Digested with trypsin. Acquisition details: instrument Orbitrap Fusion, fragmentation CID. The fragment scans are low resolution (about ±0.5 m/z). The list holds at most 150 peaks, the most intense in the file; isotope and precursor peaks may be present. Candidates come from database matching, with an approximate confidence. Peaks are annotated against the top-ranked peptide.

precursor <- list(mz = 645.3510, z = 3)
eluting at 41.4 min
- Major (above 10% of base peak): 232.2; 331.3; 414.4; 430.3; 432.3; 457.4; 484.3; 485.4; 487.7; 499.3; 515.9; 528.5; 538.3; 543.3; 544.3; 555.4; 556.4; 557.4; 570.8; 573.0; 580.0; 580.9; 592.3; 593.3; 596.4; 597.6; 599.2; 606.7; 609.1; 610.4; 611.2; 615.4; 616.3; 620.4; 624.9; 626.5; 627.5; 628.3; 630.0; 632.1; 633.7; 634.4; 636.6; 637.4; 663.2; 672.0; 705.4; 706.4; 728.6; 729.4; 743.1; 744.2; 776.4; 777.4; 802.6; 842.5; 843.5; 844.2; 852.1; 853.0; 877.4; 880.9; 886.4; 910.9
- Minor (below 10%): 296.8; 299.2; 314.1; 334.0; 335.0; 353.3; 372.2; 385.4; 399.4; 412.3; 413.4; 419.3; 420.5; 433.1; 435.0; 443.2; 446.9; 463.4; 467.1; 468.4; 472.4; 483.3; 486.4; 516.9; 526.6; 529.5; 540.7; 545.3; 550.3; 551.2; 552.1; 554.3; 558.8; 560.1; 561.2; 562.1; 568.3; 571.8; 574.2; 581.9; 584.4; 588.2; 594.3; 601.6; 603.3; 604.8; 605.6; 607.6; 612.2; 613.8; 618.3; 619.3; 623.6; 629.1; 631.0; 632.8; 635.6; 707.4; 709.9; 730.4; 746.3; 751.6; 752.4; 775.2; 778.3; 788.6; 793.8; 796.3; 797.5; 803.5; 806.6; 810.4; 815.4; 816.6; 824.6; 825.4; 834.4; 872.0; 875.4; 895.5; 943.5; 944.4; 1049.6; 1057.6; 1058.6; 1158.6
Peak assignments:
232.2,y2 +GR
331.3,y3 +V
432.3,y4 +T
592.3,y5 +C(cam)
705.4,y6 +L
776.4,y7 +A
877.4,y8 +T
810.4,y17 2+
499.3,b5
815.4,b9
886.4,b10 +A
943.5,b11 +G
1057.6,b12 +N
1158.6,b13 +T
580.0,b13 2+
615.4,b14 2+ +A
672.0,b15 2+ +L
802.6,b17 2+ +C(cam)T
852.1,b18 2+ +V
797.5,b9-H2O
433.1,y4 iso1
593.3,y5 iso1
706.4,y6 iso1
777.4,y7 iso1
1058.6,b12 iso1
Putative peptide: KSVALSGTAAGNTALC(cam)TVGR (prob. 0.99)
Calculated monoisotopic mass: 1933.0051 Da; Precursor error: +13.5 ppm; Intensity explained: 24%; Bonds covered: 12 of 19; Precursor neutral mass: 1933.031 Da